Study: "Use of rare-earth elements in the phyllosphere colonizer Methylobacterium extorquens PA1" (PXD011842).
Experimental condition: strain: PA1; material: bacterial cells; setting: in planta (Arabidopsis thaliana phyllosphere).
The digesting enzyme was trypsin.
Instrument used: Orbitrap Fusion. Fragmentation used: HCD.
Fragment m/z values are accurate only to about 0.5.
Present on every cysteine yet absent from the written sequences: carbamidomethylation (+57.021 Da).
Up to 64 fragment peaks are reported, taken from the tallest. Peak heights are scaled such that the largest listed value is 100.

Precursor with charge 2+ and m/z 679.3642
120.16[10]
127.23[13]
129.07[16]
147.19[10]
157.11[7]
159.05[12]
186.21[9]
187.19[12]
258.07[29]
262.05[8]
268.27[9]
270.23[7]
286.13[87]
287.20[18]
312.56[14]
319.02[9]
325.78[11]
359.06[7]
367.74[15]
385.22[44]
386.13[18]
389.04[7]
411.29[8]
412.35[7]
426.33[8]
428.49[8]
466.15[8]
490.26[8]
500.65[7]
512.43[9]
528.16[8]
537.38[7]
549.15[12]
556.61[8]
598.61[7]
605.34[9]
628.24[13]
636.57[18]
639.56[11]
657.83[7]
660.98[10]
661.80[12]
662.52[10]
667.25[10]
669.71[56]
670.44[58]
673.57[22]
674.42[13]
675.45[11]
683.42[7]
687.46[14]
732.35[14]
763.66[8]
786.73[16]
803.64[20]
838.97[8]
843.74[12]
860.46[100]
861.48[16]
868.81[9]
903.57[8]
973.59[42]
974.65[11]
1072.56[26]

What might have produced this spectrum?
VWVLGAGNAVESR
Est. probability: 99%

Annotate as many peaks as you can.
y9 (860.46); b2 (286.13); precursor-H2O^2 (670.44); b3 (385.22); y10 (973.59); a2 (258.07); y11 (1072.56); y9+i (861.48); y7 (732.35); imm W (159.05); y10+i (974.65); y4 (490.26); y2 (262.05); b5-H2O (537.38); y1-H2O (157.11); b7 (683.42)